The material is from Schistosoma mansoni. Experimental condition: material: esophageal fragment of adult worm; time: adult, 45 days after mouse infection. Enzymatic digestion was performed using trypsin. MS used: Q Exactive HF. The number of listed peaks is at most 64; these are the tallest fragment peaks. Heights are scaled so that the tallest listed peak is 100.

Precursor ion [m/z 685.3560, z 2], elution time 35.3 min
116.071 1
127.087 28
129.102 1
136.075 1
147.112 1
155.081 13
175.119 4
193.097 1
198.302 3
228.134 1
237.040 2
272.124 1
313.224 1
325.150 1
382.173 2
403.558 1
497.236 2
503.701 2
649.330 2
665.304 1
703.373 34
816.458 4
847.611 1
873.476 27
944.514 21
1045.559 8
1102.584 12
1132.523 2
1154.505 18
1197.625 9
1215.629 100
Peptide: GPP(ox)GTAGLP(ox)GSTGLR (75%) or anything else (25%)
Precursor neutral mass: 1368.697 Da
Identified fragments: 127.087 a2, 155.081 b2, 175.119 y1, 272.124 internal P(ox)GT, 325.150 b4, 497.236 b6, 649.330 b8-H2O, 703.373 y7, 816.458 y8, 873.476 y9, 944.514 y10, 1045.559 y11, 1102.584 y12, 1197.625 y13-H2O, 1215.629 y13